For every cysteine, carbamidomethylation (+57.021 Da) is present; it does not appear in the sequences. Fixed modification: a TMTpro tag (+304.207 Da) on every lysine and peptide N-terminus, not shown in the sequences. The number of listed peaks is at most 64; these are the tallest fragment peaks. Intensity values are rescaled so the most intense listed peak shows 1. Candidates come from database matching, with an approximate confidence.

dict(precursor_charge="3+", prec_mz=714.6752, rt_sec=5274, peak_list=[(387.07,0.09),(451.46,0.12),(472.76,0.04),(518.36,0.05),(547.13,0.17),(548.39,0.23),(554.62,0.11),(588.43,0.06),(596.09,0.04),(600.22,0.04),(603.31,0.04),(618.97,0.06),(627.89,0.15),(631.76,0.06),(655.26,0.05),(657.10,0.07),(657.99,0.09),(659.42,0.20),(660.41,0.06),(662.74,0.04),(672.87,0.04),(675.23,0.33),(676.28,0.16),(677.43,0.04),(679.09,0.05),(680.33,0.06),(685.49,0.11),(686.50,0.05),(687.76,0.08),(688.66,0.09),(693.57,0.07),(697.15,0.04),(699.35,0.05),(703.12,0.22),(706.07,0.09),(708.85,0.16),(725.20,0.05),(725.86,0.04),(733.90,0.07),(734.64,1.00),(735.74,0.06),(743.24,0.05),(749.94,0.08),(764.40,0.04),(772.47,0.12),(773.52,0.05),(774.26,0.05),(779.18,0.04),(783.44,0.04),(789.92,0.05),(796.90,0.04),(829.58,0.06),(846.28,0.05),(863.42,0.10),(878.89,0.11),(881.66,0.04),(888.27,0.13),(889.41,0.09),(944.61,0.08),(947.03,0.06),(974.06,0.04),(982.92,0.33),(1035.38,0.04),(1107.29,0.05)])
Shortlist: {"GLLALGDYM(+15.99)NVQCHAC": "99%"}
Modifications: oxidation on M9
Elemental formula: C84[13C]7H145N23[15N]2O28S3
Mass error: +0.4 ppm
Matched intensity: 57%
Cleavages seen: 13 of 15
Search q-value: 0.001
Observed mass: 2141.004 Da
Peptide ends: one end was not made by the enzyme
Ion assignments:
mz,ion
387.07,y3
547.13,y4
675.23,y5
774.26,y6
888.27,y7
1035.38,y8
588.43,b3
659.42,b4
772.47,b5
829.58,b6
944.61,b7
554.62,b8^2+
627.89,b9^2+
734.64,b11^2+
878.89,b13^2+
947.03,b14^2+
982.92,b15^2+
708.85,precursor-18^3+
660.41,b4 isotope
676.28,y5 isotope
773.52,b5 isotope
889.41,y7 isotope

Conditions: The sample was taken from Homo sapiens. The study maps ERK-dependent protein and phosphosite changes in KRAS mutant pancreatic cancer cell lines treated with the selective ERK1/2 inhibitor SCH772984 or DMSO for 1 and 24 h. Each cell line forms one TMTpro 16-plex set (quadruplicates per condition and time), fractionated by high-pH reversed phase and analysed for global proteome and Fe-NTA/TiO2-enriched phosphoproteome. Sample conditions: material: cultured cells; health: pancreatic ductal adenocarcinoma (KRAS mutant); extract: total peptides (global proteome); multiplexed conditions: SCH772984 1 uM vs vehicle (DMSO), 1 h and 24 h; fraction: 16. Peptides were generated by digestion with trypsin. For these measurements the instrument was Orbitrap Fusion Lumos and fragmentation was done by CID. Fragment m/z values are accurate only to about 0.5.